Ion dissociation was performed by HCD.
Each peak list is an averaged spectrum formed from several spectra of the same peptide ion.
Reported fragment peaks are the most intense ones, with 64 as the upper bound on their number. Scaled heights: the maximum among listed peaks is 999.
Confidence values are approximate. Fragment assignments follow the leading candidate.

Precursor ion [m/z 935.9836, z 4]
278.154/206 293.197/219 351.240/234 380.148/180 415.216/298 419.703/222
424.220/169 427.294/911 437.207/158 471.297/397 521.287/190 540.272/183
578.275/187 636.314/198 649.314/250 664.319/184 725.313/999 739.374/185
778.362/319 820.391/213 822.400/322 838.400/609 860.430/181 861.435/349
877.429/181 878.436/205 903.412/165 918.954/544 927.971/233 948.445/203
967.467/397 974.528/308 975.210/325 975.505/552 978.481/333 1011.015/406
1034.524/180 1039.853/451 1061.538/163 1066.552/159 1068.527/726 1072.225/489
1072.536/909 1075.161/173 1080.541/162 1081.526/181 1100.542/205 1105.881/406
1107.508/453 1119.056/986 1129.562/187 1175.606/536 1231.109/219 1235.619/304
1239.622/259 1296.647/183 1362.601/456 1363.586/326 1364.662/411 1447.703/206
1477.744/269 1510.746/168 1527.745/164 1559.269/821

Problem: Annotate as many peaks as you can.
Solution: y2 at 278.154, y3 at 415.216, y4 at 578.275, y5 at 649.314, y6 at 778.362, y7 at 877.429, y8 at 978.481, y9 at 1107.508, y10 at 1235.619, y11 at 1364.662, y12 at 1477.744, y12^2 at 739.374, y14^2 at 861.435, y15^2 at 918.954, y16^2 at 975.505, y17^2 at 1011.015, y18^2 at 1068.527, y19^2 at 1119.056, y20^2 at 1175.606, y21^2 at 1239.622, y27^2 at 1510.746, y28^2 at 1559.269, y28^3 at 1039.853, y30^3 at 1105.881, y21-17^2 at 1231.109

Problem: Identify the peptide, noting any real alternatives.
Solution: LLAKTPPGAGDEIQLTDAIDMLIEKETVEAYHMK (near certain)

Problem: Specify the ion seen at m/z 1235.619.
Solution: The signal at m/z 1235.619 corresponds to y10, namely the last 10 residues (KETVEAYHMK), charge 1+.

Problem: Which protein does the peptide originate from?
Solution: UTP--glucose-1-phosphate uridylyltransferase (galU, P0AEP3), residues 227 to 260.